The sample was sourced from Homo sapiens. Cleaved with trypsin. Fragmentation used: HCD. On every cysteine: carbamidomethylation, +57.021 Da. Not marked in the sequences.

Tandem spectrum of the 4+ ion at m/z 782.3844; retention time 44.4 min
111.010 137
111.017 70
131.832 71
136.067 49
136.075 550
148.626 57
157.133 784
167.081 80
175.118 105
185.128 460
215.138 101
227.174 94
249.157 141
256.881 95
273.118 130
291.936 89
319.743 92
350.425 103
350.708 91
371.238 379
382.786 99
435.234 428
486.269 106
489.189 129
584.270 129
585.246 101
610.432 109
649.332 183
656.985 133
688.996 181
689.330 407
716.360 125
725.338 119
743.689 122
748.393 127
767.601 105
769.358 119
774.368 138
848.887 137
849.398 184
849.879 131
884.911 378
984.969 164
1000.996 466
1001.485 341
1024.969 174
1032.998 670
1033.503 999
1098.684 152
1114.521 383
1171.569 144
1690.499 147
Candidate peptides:
* ALTDSNAILYPSLASNASNHNSHVVDM[Oxidation]LR [strong, 90%]
Modifications: oxidation on M27; Theoretical neutral mass: 3125.5200 Da; Species: Homo sapiens; Observed mass: 3125.508 Da; Residues the ladder does not order: A1-L2, T3-L9, P11-A14, S15-H23, V25-D26, M27-L28
Assigned peaks: 136.08 = imm Y | 157.13 = a2 | 175.12 = y1 | 185.13 = b2 | 273.12 = int SNA | 371.24 = y3-CH4SO | 435.23 = y3 | 584.27 = b6-H2O | 585.25 = b6-NH3 | 649.33 = y5 | 689.00 = y19+++ | 689.33 = y19+++ iso1 | 748.39 = y6 | 769.36 = b8-NH3 | 848.89 = y15++ | 1001.00 = y19-CH4SO++ | 1033.00 = y19++ | 1033.50 = y19++ iso1 | 1114.52 = y20++